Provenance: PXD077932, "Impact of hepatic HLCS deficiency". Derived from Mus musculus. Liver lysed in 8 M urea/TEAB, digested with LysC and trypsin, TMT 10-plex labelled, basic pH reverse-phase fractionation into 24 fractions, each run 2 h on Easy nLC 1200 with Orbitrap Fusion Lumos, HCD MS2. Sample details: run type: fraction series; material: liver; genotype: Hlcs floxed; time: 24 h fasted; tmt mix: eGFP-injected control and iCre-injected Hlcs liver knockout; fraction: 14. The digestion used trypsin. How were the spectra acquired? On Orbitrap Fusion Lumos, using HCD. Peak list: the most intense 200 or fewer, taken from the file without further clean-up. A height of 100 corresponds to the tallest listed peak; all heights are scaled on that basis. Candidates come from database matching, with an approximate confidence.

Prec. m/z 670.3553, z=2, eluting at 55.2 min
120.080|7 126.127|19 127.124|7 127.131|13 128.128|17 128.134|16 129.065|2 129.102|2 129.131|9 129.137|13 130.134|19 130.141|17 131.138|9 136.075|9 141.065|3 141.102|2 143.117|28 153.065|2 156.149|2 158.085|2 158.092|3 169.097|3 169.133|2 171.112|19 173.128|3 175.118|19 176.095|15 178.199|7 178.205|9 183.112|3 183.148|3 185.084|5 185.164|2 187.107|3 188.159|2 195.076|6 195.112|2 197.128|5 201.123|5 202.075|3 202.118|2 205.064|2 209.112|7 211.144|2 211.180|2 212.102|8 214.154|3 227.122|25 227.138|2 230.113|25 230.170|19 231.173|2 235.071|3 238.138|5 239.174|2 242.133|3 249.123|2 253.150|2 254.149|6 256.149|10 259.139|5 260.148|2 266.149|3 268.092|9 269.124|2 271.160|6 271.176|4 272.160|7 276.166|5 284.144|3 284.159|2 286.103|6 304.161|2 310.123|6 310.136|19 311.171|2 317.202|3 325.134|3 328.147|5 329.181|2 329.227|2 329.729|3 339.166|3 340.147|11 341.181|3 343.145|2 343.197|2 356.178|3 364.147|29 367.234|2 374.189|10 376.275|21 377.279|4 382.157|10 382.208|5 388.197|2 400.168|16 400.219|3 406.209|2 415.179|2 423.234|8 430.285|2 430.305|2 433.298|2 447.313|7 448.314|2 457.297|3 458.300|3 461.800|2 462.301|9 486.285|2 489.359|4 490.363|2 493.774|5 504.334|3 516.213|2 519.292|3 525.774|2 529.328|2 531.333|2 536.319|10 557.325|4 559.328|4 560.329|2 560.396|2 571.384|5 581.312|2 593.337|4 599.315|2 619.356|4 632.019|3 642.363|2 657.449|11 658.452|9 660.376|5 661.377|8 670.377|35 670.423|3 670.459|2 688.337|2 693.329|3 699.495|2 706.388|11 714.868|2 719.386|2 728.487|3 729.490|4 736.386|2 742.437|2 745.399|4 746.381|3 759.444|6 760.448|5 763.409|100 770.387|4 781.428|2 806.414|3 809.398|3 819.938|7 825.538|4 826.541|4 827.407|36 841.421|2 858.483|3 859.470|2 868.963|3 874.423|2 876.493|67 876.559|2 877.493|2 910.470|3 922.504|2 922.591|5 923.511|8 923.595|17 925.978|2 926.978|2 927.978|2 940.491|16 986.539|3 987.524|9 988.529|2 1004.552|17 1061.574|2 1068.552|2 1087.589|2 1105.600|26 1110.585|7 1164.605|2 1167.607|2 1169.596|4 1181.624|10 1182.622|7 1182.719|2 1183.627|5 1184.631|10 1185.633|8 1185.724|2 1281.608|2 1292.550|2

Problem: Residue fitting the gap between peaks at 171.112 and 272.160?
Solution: The residue matching the gap of 101.048 is threonine (T), residue mass 101.048.

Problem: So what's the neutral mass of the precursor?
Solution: Using (m/z − 1.00728) × 2, the mass is 1338.696 Da.

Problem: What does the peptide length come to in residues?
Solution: A total of 12 residues.

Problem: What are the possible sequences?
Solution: AVTQLGSM[+15.9949]LFTR - 99%

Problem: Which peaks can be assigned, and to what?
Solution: imm. F 120.080 | reporter ion 126.127 | reporter ion 127.124 | reporter ion 127.131 | reporter ion 128.128 | reporter ion 128.134 | reporter ion 129.131 | reporter ion 129.137 | reporter ion 130.134 | reporter ion 130.141 | reporter ion 131.138 | a2 143.117 | y1-NH3 158.092 | b2 171.112 | y1 175.118 | b3-H2O 254.149 | y2-NH3 259.139 | b3 272.160 | y2 276.166 | b4-H2O 382.208 | b4 400.219 | y3-NH3 406.209 | y3 423.234 | y4-NH3 519.292 | y9-H2O^2 525.774 | y4 536.319 | y5-CH4SO 619.356 | y6-CH4SO 706.388 | y7-CH4SO 763.409 | y6 770.387 | y7-H2O 809.398 | y7 827.407 | y8-CH4SO 876.493 | y8-CH4SO+i 877.493 | y8 940.491 | y9-CH4SO 1004.552 | y9 1068.552 | y10-CH4SO 1105.600 | y10 1169.596